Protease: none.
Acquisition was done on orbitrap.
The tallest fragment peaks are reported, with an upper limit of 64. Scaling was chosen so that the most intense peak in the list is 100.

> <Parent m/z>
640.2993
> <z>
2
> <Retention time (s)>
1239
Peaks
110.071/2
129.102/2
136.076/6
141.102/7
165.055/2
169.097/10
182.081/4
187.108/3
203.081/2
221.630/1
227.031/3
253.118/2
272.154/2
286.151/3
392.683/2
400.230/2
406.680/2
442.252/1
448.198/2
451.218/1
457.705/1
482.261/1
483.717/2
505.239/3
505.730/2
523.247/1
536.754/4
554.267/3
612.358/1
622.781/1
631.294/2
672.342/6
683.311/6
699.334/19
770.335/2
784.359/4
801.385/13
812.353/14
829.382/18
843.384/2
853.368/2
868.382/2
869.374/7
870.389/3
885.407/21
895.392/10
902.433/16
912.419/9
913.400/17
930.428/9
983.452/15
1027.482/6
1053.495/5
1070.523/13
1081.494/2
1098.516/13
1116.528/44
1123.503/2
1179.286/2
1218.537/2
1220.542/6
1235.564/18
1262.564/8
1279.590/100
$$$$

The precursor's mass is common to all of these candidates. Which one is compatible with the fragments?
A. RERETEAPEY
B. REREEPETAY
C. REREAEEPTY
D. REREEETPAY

Best fit: D
Matched ions (b and y): 7 for A, 7 for B, 5 for C and 9 for D.

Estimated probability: 0.99
Fragment matches:
prec 1279.590
b6 829.382
b7-NH3 913.400
a7 902.433
b6-NH3 812.353
a6 801.385
a9 1070.523
b9 1098.516
b7-H2O 912.419
b7 930.428
b5-NH3 683.311
b8 1027.482
immonium Y 136.076
y1 182.081
b2 286.151
b8-H2O^2 505.239
b4-NH3 554.267
b6-NH3^2 406.680
b9-NH3 1081.494
y2 253.118
prec-H2O^2 631.294
b8-NH3^2 505.730
y4 451.218
b3 442.252